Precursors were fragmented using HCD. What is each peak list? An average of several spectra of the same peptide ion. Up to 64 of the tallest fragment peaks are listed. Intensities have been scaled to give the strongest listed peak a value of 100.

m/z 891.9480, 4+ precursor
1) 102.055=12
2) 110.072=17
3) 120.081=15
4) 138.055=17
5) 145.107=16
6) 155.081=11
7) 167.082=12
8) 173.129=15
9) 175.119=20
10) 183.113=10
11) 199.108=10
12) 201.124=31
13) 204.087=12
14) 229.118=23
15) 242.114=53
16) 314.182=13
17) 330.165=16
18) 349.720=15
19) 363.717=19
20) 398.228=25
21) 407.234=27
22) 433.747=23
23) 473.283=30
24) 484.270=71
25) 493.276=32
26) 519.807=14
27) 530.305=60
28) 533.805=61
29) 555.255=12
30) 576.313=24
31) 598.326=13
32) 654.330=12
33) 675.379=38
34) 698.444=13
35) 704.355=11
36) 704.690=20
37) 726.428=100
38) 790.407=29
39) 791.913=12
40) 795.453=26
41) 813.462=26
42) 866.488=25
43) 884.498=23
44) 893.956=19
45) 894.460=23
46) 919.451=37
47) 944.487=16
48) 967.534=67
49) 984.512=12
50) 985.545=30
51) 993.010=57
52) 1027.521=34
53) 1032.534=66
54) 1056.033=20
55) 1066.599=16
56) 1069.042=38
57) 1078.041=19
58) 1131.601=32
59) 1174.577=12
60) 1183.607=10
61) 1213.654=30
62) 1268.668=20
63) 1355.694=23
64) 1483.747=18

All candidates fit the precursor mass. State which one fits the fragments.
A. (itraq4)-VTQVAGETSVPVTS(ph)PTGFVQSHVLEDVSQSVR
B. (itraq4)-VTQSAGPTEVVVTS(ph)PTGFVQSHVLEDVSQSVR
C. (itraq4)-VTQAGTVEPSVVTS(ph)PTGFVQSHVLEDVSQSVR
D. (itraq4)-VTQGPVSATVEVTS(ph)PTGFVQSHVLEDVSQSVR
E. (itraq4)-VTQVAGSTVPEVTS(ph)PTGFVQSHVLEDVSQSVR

D; (itraq4)-VTQGPVSATVEVTS(ph)PTGFVQSHVLEDVSQSVR. Count of matched b and y ions: 16 for A, 16 for B, 17 for C, 21 for D and 16 for E.

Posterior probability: 95%
Fragment assignments:
175.119  y(1)
576.313  y(5)
675.379  y(6)
790.407  y(7)
919.451  y(8)
1032.534  y(9)
1131.601  y(10)
1268.668  y(11)
1355.694  y(12)
1483.747  y(13)
791.913  y(14)²⁺
893.956  y(16)²⁺
944.487  y(17)²⁺
993.010  y(18)²⁺
473.283  b(3)
530.305  b(4)
726.428  b(6)
813.462  b(7)
884.498  b(8)
985.545  b(9)
1213.654  b(11)
1027.521  y(19)-H3PO4²⁺
1078.041  y(20)-H3PO4²⁺
795.453  b(7)-H2O
866.488  b(8)-H2O
967.534  b(9)-H2O
1066.599  b(10)-H2O
155.081  internal GP
173.129  internal TV-CO
183.113  internal TV-H2O
199.108  internal PT
201.124  internal TV
229.118  internal VE
330.165  internal TVE
102.055  immonium E
110.072  immonium H
120.081  immonium F
145.107  tag ion
894.460  y(16)²⁺ M+1